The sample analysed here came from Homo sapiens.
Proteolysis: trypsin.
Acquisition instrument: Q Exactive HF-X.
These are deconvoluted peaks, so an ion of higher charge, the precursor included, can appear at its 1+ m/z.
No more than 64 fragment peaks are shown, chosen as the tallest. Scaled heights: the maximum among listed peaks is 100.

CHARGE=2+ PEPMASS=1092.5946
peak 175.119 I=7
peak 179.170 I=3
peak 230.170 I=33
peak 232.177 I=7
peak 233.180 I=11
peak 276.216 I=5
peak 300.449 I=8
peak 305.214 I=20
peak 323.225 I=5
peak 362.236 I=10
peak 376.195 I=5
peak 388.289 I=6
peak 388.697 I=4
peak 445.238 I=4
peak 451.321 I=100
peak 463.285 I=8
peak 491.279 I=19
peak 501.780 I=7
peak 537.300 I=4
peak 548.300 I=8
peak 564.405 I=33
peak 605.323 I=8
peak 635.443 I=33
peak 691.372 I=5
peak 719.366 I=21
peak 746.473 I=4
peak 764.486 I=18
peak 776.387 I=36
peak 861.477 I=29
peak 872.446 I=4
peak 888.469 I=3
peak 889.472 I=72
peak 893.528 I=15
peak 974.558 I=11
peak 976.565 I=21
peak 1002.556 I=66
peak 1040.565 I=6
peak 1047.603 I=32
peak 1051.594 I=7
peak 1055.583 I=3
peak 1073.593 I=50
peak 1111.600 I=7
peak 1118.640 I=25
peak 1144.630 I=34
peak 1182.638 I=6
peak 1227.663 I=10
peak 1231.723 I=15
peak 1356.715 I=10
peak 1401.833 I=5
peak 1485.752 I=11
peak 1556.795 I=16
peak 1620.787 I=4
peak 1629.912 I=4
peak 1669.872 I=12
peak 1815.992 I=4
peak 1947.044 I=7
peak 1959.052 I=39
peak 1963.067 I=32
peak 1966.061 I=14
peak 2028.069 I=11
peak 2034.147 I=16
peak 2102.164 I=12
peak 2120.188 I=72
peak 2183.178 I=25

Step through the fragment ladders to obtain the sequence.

Neutral precursor mass: 2183.175 Da, from m/z 1092.5946 at charge 2+.

y-ion ladder, read starting at the C-terminus, from H2O plus a proton (19.018):
y1 451.321: +432.303 = K(+304.21)
y2 564.405: +113.084 = L/I
y3 635.443: +71.038 = A
y4 764.486: +129.043 = E
y5 893.528: +129.042 = E
y6 1040.565: +147.037 = M(+15.99)
y7 1111.600: +71.035 = A
y8 1182.638: +71.038 = A
Interval from the last y ion to the full peptide (MH+): 1001.54 = a gap (residues unknown)

With a proton (1.007) as the starting point, the b ladder from the N-terminus reads:
b1 362.236: +361.229 = G with the terminal +304.21
b2 491.279: +129.043 = E
b3 548.300: +57.021 = G
b4 605.323: +57.023 = G
b5 719.366: +114.043 = N
b6 776.387: +57.021 = G
b7 889.472: +113.085 = L/I
b8 1002.556: +113.084 = L/I
b9 1073.593: +71.037 = A
b10 1144.630: +71.037 = A
b? 1620.787: +476.157 = a gap (residues unknown)
Spacing between the final b ion and MH+ minus water: 545.38 = possibly K(+304.21) + L/I

The peptide matched here is (+304.21)-GEGGNGLLAAM(+15.99)EEAIK(+304.21); its mass is calculated as 2183.175 Da. The ladders do not distinguish L from I.

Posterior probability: 99%
Annotation: 305.21 -> intact tag | 362.24 -> b1 | 451.32 -> y1 | 463.29 -> a2 | 491.28 -> b2 | 548.30 -> b3 | 564.41 -> y2 | 605.32 -> b4 | 635.44 -> y3 | 691.37 -> a5 | 719.37 -> b5 | 746.47 -> y4-H2O | 764.49 -> y4 | 776.39 -> b6 | 861.48 -> a7 | 872.45 -> b7-NH3 | 889.47 -> b7 | 893.53 -> y5 | 974.56 -> a8 | 976.57 -> y6-CH4SO | 1002.56 -> b8 | 1040.57 -> y6 | 1047.60 -> y7-CH4SO | 1055.58 -> b9-H2O | 1073.59 -> b9 | 1111.60 -> y7 | 1118.64 -> y8-CH4SO | 1144.63 -> b10 | 1182.64 -> y8 | 1227.66 -> b11-CH4SO | 1231.72 -> y9-CH4SO | 1356.72 -> b12-CH4SO | 1401.83 -> y11-CH4SO | 1485.75 -> b13-CH4SO | 1556.80 -> b14-CH4SO | 1620.79 -> b14 | 1629.91 -> y14-CH4SO | 1669.87 -> b15-CH4SO